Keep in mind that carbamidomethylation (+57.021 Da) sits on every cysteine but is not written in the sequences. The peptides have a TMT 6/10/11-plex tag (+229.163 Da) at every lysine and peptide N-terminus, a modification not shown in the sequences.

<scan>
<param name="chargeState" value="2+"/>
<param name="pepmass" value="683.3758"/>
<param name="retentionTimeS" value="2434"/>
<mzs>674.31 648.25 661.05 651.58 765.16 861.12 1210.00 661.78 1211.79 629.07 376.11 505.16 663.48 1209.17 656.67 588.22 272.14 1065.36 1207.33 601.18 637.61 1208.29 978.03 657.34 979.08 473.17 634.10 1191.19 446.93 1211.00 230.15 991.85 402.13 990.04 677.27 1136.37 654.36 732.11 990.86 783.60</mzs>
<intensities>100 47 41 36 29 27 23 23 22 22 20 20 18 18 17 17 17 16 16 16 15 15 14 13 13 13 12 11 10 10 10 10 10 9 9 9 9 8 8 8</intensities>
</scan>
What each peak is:
* 376.11 = y1+
* 505.16 = y2+
* 634.10 = y3+
* 765.16 = y4+
* 1065.36 = y7+
* 402.13 = b2+
* 473.17 = b3+
* 601.18 = b4+
* 732.11 = b5+
* 674.31 = parent-H2O++
Suggested sequence: ATAQMEEK - high
Modifications: only the fixed ones | Matched intensity: 32% | Bond coverage: 7 of 7 | Organism: Mus musculus | Stretches of unproven order: none

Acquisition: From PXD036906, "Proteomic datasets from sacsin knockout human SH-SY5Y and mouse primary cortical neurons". Sample organism: Mus musculus. Digestion: trypsin. Fragmentation technique: CID. MS2 resolution: low (0.5 m/z tolerance).